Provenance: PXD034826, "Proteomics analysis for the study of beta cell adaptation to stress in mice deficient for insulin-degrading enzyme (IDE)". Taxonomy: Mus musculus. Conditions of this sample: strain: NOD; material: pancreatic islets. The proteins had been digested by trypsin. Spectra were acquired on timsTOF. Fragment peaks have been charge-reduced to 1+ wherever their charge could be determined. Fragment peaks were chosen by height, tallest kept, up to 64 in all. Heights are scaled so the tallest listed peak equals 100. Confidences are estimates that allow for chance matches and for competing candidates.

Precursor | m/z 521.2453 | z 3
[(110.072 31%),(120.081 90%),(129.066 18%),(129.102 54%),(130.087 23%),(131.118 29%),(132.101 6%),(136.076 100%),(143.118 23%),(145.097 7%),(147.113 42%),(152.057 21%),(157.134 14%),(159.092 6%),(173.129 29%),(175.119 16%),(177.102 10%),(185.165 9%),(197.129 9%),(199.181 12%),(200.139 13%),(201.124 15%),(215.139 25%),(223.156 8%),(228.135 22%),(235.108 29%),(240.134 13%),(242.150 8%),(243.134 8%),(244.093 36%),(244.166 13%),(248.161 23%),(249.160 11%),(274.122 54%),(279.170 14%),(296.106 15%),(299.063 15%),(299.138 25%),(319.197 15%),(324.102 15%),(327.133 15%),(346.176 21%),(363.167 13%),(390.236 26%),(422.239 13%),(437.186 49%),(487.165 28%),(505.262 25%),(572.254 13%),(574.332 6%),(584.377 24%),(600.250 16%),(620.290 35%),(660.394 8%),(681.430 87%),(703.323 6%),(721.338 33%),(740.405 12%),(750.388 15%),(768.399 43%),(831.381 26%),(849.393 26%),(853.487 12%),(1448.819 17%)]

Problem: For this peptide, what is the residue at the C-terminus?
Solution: K = lysine.

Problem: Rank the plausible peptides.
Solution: LC[Carbamidomethyl]YYIGATDDAATK [firm, 99%]

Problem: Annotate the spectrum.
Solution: y1 147.113; y2 248.161; y3 319.197; y4 390.236; y5 505.262; y6 620.290; y7 721.338; y9 849.393; b2 274.122; b3 437.186; b4 600.250; y1-H2O 129.102; y1-NH3 130.087; y7-H2O 703.323; y9-H2O 831.381; a4 572.254; int. IGA 242.150; int. C[Carbamidomethyl]YY 487.165; immonium Y 136.076

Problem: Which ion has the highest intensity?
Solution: The identity of the m/z 136.076 peak is immonium Y: the immonium ion of tyrosine.

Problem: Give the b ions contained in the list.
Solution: b2, b3 and b4.

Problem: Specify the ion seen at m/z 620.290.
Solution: Peak m/z 620.290 -> y6: the last 6 residues (DDAATK), charge 1+.